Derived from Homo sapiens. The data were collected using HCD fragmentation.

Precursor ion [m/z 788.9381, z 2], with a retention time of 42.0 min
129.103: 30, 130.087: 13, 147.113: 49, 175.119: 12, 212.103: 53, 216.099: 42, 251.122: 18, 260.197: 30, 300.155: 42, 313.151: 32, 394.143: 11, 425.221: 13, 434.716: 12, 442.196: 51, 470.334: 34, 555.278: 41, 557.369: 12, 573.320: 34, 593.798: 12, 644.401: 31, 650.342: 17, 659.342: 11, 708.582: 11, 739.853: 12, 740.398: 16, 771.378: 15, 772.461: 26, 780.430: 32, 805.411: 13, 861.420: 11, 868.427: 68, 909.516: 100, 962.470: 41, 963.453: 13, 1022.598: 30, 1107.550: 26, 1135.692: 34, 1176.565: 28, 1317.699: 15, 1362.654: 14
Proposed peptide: PNTELIHQSSPLLK (high)
PTMs: none; Molecular formula: C70H117N19O22; Calculated mass: 1575.8621 Da; Mass error: -0.3 ppm; Intensity explained: 68%; Cleavages seen: 12 of 13; Source protein: DIS3-like exonuclease 1 (DIS3L, Q8TF46); Residues: 980-993; Species: Homo sapiens; Precursor neutral mass: 1575.862 Da
Labelled peaks: 147.113 -> y1; 260.197 -> y2; 470.334 -> y4; 557.369 -> y5; 644.401 -> y6; 772.461 -> y7; 909.516 -> y8; 1022.598 -> y9; 1135.692 -> y10; 740.398 -> y13++; 212.103 -> b2; 313.151 -> b3; 442.196 -> b4; 555.278 -> b5; 805.411 -> b7; 1107.550 -> b10; 1317.699 -> b12; 659.342 -> b12++; 129.103 -> y1-H2O; 130.087 -> y1-NH3; 650.342 -> b6-H2O; 593.798 -> b11-H2O++; 780.430 -> precursor-NH3++; 216.099 -> internal NT